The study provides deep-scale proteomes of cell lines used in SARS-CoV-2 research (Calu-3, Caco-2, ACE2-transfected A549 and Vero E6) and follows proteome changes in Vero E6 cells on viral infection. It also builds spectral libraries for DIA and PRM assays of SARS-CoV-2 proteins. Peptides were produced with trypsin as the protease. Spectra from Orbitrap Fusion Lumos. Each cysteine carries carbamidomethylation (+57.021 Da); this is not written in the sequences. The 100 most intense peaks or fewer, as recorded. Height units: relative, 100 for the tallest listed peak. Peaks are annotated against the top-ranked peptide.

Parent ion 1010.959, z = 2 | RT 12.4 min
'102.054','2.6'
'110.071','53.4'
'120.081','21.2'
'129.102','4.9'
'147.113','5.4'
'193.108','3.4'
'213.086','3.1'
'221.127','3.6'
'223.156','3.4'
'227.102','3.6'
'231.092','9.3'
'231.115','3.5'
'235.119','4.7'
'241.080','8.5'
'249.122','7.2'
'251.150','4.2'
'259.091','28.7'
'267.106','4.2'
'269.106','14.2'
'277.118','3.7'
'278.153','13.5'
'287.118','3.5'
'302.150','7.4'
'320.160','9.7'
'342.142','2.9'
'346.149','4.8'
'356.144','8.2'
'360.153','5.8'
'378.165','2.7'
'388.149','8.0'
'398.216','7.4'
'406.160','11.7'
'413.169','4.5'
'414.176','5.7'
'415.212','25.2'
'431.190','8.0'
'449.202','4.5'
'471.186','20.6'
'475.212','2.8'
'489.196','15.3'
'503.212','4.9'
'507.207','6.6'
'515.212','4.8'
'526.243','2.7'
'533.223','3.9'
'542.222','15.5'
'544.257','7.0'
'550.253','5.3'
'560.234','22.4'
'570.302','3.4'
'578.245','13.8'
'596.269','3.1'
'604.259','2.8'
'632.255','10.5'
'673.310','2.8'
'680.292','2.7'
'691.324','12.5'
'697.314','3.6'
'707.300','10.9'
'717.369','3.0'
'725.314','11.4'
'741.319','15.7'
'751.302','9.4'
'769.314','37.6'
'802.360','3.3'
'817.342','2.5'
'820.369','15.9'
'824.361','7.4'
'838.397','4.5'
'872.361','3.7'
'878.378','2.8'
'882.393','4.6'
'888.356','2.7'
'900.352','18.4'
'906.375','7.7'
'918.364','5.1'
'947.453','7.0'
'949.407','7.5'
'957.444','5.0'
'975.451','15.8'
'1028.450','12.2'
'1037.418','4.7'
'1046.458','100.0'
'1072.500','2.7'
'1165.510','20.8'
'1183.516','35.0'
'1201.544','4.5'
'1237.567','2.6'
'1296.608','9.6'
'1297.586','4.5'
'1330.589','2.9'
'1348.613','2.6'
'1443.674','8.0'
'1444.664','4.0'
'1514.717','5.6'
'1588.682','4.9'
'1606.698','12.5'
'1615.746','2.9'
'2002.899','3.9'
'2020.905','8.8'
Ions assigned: y1+ +K (147.113), y2+ +M (278.153), y3+ +H (415.212), y4+ +E (544.257), y5+ +F (691.324), y6+ +E (820.369), y7+ +E (949.407), y8+ +P (1046.458), y9+ +H (1183.516), y10+ +L (1296.608), y11+ +F (1443.674), y12+ +A (1514.717), y13+ +T (1615.746), b2+ +EE (259.091), b3+ +F (406.160), b4+ +T (507.207), b5+ +A (578.245), b6+ +F (725.314), b7+ +L (838.397), b8+ +H (975.451), b9+ +P (1072.500), b10+ +E (1201.544), b11+ +E (1330.589), b13+ +FE (1606.698), y1-H2O+ (129.102), y4-H2O+ (526.243), y5-H2O+ (673.310), y6-H2O+ (802.360), y8-H2O+ (1028.450), y8-NH3++ (515.212), y9-H2O+ (1165.510), b2-H2O+ (241.080), b3-H2O+ (388.149), b4-H2O+ (489.196), b5-H2O+ (560.234), b6-H2O+ (707.300), b8-H2O+ (957.444), b13-H2O+ (1588.682), a1+ (102.054), a3+ (378.165), a5+ (550.253), a6+ (697.314), prec+ (2020.905), FT-CO internal (221.127), LH-CO internal (223.156), PE internal (227.102), HP internal (235.119), FT internal (249.122), LH internal (251.150), EH internal (267.106), HM internal (269.106), EF internal (277.118), FTA-H2O internal (302.150), FTA internal (320.160), PEE internal (356.144), FLH internal (398.216), FEH internal (414.176), EFTA internal (449.202), PEEF internal (503.212), PEEFE internal (632.255), PEEFEH internal (769.314), H immonium (110.071), F immonium (120.081)
Interpretation: EEFTAFLHPEEFEHMK
Reliability: near certain, 99%
Mods: none
Formula: C93H129N21O28S
Matched intensity: 77%
Bonds covered: 14 of 15
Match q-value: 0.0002
Order taken from the database: none